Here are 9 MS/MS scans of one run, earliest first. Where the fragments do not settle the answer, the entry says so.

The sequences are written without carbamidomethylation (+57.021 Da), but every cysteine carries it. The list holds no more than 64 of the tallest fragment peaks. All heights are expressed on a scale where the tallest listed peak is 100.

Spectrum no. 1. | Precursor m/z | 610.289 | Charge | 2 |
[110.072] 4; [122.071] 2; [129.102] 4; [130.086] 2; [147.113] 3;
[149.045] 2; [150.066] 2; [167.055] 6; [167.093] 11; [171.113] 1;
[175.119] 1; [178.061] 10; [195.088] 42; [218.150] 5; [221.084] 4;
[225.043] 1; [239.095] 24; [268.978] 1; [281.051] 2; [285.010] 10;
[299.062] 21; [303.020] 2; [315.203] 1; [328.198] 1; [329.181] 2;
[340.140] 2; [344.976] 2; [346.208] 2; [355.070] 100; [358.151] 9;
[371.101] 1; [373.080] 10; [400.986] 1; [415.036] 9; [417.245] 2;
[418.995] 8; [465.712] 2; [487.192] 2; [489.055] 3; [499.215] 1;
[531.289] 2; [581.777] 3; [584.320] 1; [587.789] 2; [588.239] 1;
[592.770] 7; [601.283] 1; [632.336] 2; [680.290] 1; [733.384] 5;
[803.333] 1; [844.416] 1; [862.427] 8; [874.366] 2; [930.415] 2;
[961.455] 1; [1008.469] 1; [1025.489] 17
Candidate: GHYETTNAQAK [99%]
Modified residues: none
Share of listed intensity explained: 37%
Stretches of unproven order: none
What each peak is:
- 147.113: y1
- 218.150: y2
- 346.208: y3
- 417.245: y4
- 531.289: y5
- 632.336: y6
- 733.384: y7
- 862.427: y8
- 1025.489: y9
- 581.777: y10++
- 195.088: b2
- 358.151: b3
- 487.192: b4
- 588.239: b5
- 803.333: b7
- 874.366: b8
- 129.102: y1-H2O
- 130.086: y1-NH3
- 328.198: y3-H2O
- 329.181: y3-NH3
- 844.416: y8-H2O
- 1008.469: y9-NH3
- 340.140: b3-H2O
- 167.093: a2
- 601.283: p-H2O++
- 110.072: H immonium

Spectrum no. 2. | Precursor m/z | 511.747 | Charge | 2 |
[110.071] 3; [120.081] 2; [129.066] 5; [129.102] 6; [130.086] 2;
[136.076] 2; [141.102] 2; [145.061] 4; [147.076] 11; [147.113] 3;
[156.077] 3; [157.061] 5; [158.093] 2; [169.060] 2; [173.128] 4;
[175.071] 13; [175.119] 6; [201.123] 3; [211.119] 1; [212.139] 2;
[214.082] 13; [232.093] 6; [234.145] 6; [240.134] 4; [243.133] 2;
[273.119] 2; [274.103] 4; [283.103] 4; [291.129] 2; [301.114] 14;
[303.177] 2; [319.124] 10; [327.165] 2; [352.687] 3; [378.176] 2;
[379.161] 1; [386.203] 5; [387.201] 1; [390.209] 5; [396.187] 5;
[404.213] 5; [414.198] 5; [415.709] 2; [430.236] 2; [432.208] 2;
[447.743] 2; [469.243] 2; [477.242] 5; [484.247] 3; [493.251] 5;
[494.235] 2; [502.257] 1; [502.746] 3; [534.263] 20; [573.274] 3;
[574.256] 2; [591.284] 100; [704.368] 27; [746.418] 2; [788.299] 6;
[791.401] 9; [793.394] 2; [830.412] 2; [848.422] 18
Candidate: SSGSLGGSSGAR [99%]
Modified residues: none
Share of listed intensity explained: 77%
Stretches of unproven order: G10-A11
What each peak is:
- 175.119: y1
- 303.177: y3
- 390.209: y4
- 477.242: y5
- 534.263: y6
- 591.284: y7
- 704.368: y8
- 352.687: y8++
- 791.401: y9
- 848.422: y10
- 175.071: b2
- 232.093: b3
- 319.124: b4
- 432.208: b5
- 158.093: y1-NH3
- 573.274: y7-H2O
- 574.256: y7-NH3
- 387.201: y9-H2O++
- 830.412: y10-H2O
- 415.709: y10-H2O++
- 157.061: b2-H2O
- 214.082: b3-H2O
- 301.114: b4-H2O
- 414.198: b5-H2O
- 147.076: a2
- 291.129: a4
- 404.213: a5
- 502.746: p-H2O++
- 129.066: internal GA
- 145.061: internal SG
- 173.128: internal SL-CO
- 201.123: internal SL

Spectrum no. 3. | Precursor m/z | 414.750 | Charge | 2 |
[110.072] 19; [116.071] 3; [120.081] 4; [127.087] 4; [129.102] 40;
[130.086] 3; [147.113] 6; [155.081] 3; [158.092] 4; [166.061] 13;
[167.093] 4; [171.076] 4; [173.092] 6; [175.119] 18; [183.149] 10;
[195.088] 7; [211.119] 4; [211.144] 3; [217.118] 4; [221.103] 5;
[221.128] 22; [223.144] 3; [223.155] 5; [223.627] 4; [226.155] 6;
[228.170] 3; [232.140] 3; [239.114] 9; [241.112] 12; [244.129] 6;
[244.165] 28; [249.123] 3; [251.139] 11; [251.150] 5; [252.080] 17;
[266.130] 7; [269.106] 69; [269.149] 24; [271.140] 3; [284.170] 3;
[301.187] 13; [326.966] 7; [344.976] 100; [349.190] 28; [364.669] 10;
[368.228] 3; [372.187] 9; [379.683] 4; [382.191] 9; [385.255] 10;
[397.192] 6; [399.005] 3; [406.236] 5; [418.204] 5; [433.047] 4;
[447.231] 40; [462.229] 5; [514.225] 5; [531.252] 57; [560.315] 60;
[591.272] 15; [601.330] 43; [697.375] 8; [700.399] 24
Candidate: KVSEPLR [90%]
Modified residues: none
Share of listed intensity explained: 13%
Stretches of unproven order: S3-E4, P5-L6
What each peak is:
- 175.119: y1
- 385.255: y3
- 601.330: y5
- 700.399: y6
- 228.170: b2
- 158.092: y1-NH3
- 368.228: y3-NH3
- 211.144: b2-NH3
- 406.236: p-NH3++

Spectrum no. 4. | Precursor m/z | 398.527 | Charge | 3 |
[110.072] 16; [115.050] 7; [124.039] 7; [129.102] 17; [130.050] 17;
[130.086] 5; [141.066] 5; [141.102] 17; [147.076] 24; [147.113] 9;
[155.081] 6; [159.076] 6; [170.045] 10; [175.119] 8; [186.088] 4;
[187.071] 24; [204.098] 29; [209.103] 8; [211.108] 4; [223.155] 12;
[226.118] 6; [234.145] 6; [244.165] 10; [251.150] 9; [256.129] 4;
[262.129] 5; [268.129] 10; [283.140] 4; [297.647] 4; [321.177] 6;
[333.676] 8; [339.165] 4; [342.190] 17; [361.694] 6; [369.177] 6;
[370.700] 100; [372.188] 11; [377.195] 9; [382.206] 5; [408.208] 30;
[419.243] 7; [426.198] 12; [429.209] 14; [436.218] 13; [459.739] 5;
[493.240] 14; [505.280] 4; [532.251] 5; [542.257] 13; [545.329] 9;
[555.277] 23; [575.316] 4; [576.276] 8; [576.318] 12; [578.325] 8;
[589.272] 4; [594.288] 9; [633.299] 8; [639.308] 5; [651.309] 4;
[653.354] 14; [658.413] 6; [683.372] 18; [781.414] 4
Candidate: GM(+15.99)AHQPHMLR [90%]
Modified residues: oxidation on M2
Share of listed intensity explained: 10%
Stretches of unproven order: G1-A3, P6-H7, M8-L9
What each peak is:
- 175.119: y1
- 419.243: y3
- 653.354: y5
- 781.414: y6
- 459.739: y7++
- 141.066: b2-CH4SO
- 377.195: p-CH4SO+++
- 110.072: H immonium

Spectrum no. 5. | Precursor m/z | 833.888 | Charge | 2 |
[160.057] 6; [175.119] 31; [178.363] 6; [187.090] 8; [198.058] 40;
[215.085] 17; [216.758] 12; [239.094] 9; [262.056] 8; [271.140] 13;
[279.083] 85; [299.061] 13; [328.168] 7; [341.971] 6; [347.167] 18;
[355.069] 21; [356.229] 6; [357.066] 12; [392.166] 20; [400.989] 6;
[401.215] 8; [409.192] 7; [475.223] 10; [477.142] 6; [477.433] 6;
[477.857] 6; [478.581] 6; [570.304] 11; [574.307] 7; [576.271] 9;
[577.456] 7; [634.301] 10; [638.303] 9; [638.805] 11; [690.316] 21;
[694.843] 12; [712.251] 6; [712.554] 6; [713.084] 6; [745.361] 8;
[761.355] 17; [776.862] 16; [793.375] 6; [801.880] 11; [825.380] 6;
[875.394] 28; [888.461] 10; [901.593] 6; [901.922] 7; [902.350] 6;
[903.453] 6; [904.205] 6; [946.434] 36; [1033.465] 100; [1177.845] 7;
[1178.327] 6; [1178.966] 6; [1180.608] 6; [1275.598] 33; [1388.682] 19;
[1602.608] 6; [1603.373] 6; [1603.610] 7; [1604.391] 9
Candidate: MM(+15.99)IK(+114.04)SANANTQGDR [80%] or M(+15.99)MIK(+114.04)SANANTQGDR [20%]
The doubt is over which residue is modified.
What each peak is (first sequence):
- 175.119: y1
- 347.167: y3
- 475.223: y4
- 576.271: y5
- 690.316: y6
- 761.355: y7
- 875.394: y8
- 946.434: y9
- 1033.465: y10
- 1275.598: y11
- 638.303: y11++
- 1388.682: y12
- 694.843: y12++
- 279.083: b2
- 392.166: b3
- 634.301: b4
- 215.085: b2-CH4SO
- 328.168: b3-CH4SO
- 570.304: b4-CH4SO
- 801.880: p-CH4SO++
- 825.380: p-NH3++
- 356.229: internal IK(+114.04)
- 401.215: internal K(+114.04)SA
- 638.805: y11++ isotope

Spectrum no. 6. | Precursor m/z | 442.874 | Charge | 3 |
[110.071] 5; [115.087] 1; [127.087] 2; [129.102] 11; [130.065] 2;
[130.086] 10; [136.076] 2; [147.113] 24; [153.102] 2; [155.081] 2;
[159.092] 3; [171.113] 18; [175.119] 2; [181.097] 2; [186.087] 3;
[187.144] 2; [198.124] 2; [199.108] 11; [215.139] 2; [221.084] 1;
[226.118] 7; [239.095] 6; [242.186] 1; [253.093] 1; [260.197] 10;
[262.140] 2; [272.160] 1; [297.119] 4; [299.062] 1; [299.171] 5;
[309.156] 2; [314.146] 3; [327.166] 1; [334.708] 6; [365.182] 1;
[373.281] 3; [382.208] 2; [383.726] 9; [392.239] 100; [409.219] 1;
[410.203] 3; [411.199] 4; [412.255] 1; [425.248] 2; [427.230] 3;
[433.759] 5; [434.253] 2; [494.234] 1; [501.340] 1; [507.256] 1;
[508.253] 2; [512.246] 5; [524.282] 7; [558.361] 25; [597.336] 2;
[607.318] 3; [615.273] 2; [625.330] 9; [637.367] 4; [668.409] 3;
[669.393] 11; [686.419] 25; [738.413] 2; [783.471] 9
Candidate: HSSLTWTHDDK [90%]
Modified residues: none
Share of listed intensity explained: 14%
Stretches of unproven order: H1-S3, L4-W6, T7-D9
What each peak is:
- 147.113: y1
- 262.140: y2
- 615.273: y5
- 508.253: y8++
- 129.102: y1-H2O
- 130.086: y1-NH3
- 110.071: H immonium
- 159.092: W immonium
Probably co-isolated: TPQGQIIK [z=2] - b2 199.108, y2 260.197, b3 327.166, y3 373.281, y4 501.340, b5 512.246, y5 558.361, b6 625.330, y6 686.419, b7 738.413, y7 783.471

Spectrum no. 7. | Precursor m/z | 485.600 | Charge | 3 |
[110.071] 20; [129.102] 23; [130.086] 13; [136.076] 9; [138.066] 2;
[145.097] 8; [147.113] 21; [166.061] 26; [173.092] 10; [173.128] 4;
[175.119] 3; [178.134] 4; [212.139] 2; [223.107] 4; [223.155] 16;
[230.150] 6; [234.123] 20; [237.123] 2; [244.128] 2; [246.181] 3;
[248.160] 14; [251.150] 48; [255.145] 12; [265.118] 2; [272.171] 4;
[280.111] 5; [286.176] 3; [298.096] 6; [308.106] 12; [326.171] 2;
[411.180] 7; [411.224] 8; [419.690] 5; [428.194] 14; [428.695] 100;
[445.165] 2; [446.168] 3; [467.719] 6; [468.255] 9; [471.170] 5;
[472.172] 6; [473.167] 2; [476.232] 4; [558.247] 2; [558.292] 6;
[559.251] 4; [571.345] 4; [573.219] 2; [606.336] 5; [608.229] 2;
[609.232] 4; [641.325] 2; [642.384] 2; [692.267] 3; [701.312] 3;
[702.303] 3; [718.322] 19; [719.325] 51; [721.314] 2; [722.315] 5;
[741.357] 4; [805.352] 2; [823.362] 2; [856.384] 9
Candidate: TAAPK(+114.04)TEAPVEVK [90%]
Modified residues: a diglycine remnant of ubiquitin on K5
Share of listed intensity explained: 15%
Stretches of unproven order: T1-A2, P4-E7, P9-E11
What each peak is:
- 147.113: y1
- 246.181: y2
- 571.345: y5
- 286.176: y5++
- 642.384: y6
- 606.336: y10++
- 173.092: b2
- 244.128: b3
- 129.102: y1-H2O
- 130.086: y1-NH3
- 145.097: a2
Probably co-isolated: LHCFYTK [z=2] - y2 248.160, b2 251.150, b3 411.180, y3 411.224, b4 558.247, y4 558.292, y5 718.322, b5 721.314

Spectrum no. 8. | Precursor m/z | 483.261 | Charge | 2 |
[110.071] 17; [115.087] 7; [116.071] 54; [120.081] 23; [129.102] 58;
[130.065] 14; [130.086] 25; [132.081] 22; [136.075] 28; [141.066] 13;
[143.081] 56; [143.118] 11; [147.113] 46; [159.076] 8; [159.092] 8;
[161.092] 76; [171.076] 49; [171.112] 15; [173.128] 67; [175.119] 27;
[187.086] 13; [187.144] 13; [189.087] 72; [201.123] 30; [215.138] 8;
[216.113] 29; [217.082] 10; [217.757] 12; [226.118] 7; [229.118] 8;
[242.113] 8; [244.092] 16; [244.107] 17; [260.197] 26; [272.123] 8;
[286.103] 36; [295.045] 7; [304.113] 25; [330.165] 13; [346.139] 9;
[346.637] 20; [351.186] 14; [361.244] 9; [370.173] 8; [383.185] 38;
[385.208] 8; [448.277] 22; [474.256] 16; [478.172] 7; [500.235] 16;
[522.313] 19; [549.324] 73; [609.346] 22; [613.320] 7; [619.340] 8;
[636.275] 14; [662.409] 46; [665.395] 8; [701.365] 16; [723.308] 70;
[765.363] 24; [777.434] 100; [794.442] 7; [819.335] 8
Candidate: STDITSTIK [99%]
Modified residues: none
Share of listed intensity explained: 49%
Stretches of unproven order: S1-T2
What each peak is:
- 147.113: y1
- 260.197: y2
- 361.244: y3
- 448.277: y4
- 549.324: y5
- 662.409: y6
- 777.434: y7
- 189.087: b2
- 304.113: b3
- 129.102: y1-H2O
- 130.086: y1-NH3
- 171.076: b2-H2O
- 286.103: b3-H2O
- 500.235: b5-H2O
- 161.092: a2
- 474.256: p-H2O++
- 187.144: internal IT-CO
- 201.123: internal DI-CO
- 215.138: internal IT
- 217.082: internal TD
- 229.118: internal DI
- 330.165: internal TDI

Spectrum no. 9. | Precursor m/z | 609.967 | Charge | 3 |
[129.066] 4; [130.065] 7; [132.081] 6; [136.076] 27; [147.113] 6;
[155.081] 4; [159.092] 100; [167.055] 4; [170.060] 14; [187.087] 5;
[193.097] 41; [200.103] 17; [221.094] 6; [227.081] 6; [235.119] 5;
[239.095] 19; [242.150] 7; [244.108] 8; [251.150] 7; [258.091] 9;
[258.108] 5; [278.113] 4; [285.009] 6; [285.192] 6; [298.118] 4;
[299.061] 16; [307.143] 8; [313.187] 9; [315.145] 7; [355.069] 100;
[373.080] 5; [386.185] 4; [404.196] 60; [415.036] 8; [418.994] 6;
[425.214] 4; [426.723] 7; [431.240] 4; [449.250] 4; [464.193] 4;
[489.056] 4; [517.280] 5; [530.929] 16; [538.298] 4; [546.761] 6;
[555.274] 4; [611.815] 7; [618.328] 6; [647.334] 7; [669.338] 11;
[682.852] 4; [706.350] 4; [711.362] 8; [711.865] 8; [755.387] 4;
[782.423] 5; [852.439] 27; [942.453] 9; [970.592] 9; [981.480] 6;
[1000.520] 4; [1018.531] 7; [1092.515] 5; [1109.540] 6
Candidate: GYWGAALQEPHTIPCK [99%]
Modified residues: only the fixed ones
Share of listed intensity explained: 59%
Stretches of unproven order: G1-Y2
What each peak is:
- 147.113: y1
- 307.143: y2
- 404.196: y3
- 517.280: y4
- 618.328: y5
- 755.387: y6
- 852.439: y7
- 426.723: y7++
- 981.480: y8
- 1109.540: y9
- 555.274: y9++
- 611.815: y10++
- 647.334: y11++
- 682.852: y12++
- 711.362: y13++
- 221.094: b2
- 464.193: b4
- 386.185: y3-H2O
- 1092.515: y9-NH3
- 546.761: y9-NH3++
- 193.097: a2
- 129.066: internal GA
- 200.103: internal GAA
- 235.119: internal PH
- 242.150: internal LQ
- 244.108: internal WG
- 258.091: internal PC
- 258.108: internal QE
- 313.187: internal ALQ
- 315.145: internal WGA
- 449.250: internal PHTI
- 136.076: Y immonium
- 159.092: W immonium
- 711.865: y13++ isotope
Probably co-isolated: YNCLMLSYR [z=2] - b2 278.113, y3 425.214, y4 538.298, y5 669.338, y6 782.423, y7 942.453

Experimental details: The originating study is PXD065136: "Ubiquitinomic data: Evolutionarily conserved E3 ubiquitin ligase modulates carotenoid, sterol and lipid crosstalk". This sample is of Phaffia rhodozyma origin. Conditions of this sample: strain: CBS 6938; material: cells; time: 12 h culture; extract: K-ε-GG ubiquitin remnant peptide enrichment. Cleavage enzyme: trypsin. Which instrument and fragmentation? Q Exactive HF-X and HCD.